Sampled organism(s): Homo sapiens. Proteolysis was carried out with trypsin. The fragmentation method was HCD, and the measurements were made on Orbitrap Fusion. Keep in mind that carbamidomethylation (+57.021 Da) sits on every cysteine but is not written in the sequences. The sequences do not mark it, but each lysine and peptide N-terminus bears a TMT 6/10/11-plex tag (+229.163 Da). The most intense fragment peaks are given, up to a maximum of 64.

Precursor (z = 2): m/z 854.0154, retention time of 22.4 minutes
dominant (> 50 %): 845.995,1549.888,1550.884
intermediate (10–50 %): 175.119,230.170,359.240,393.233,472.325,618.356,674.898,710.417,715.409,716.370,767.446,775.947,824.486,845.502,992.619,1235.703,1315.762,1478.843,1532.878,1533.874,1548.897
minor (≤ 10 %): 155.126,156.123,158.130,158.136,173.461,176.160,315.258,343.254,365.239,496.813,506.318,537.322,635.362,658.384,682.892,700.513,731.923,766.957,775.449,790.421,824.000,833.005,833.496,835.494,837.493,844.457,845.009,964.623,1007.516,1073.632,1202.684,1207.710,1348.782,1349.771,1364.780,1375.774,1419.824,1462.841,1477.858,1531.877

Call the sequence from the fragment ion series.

The neutral mass is 1706.016 Da for the 2+ precursor at m/z 854.0154.

Beginning at water plus a proton (19.018), read the y ions from the C-terminus:
y1 175.119: +156.101 = R
y3 359.240: +184.121 = tentatively A + L/I, order unknown
y4 472.325: +113.085 = L/I
y6 715.409: +243.084 = tentatively D + Q, or E + N, or G + W, order unknown
y7 844.457: +129.048 = E
y8 1007.516: +163.059 = Y
y9 1364.780: +357.264 = K(+229.16)
Delta (MH+ - last y): 342.24 = L/I with the terminal +229.16

b series read N-terminus first; origin at a proton (1.007):
b1 343.254: +342.247 = L/I with the terminal +229.16
b2 700.513: +357.259 = K(+229.16)
b4 992.619: +292.106 = tentatively E + Y, order unknown
b6 1235.703: +243.084 = tentatively D + Q, or E + N, or G + W, order unknown
b7 1348.782: +113.079 = L/I
b8 1419.824: +71.042 = A
Between the last b ion and the whole peptide (MH+ - H2O): 269.19 = tentatively L/I + R, order unknown

Joining the ladders at b 1419.824 and y 175.119: 113.09 = L/I

Putting the steps together: LKYE[243.084 Da]LALR. This is not a full sequence. Each L may be isoleucine.

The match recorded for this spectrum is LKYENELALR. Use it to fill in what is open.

243.084: NE, 243.086 by calculation
Its calculated mass is 1706.013 Da, and the precursor gives 1706.016.

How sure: 99%
Annotated peaks: whole tag at 230.170, y1 at 175.119, prec-NH3 2+ at 845.502, b8 2+ at 710.417, b4 at 992.619, b7 2+ at 674.898, b6 2+ at 618.356, y4 at 472.325, y6 at 715.409, b6 at 1235.703, y3 at 359.240, b8 at 1419.824, y8 at 1007.516, y9 at 1364.780, b2 at 700.513, b9 2+ at 766.957, b1 at 343.254, b7 at 1348.782, prec-H2O 2+ at 845.009, a4 at 964.623, a6 at 1207.710, y9 2+ at 682.892, y7 at 844.457, a1 at 315.258